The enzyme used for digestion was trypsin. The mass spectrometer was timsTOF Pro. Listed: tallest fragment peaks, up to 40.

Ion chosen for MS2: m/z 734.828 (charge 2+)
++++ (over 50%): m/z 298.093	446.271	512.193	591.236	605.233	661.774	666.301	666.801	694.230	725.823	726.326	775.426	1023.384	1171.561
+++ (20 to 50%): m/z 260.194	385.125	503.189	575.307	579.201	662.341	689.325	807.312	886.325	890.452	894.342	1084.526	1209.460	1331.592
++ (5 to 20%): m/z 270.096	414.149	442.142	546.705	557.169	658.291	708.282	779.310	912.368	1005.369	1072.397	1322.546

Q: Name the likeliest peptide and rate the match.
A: HC[+57.0215]SGHDLSEWLK, 0.99

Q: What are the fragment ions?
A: 260.194 y2, 446.271 y3, 575.307 y4, 662.341 y5, 775.426 y6, 890.452 y7, 1084.526 y9, 1171.561 y10, 1331.592 y11, 666.301 y11++, 298.093 b2, 385.125 b3, 442.142 b4, 579.201 b5, 694.230 b6, 807.312 b7, 894.342 b8, 1023.384 b9, 512.193 b9++, 1209.460 b10, 605.233 b10++, 1322.546 b11, 661.774 b11++, 1005.369 b9-H2O, 503.189 b9-H2O++, 270.096 a2, 414.149 a4, 725.823 precursor-H2O++, 666.801 y11++ M+1, 726.326 precursor-H2O++ M+1

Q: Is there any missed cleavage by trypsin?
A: Missed cleavages: none.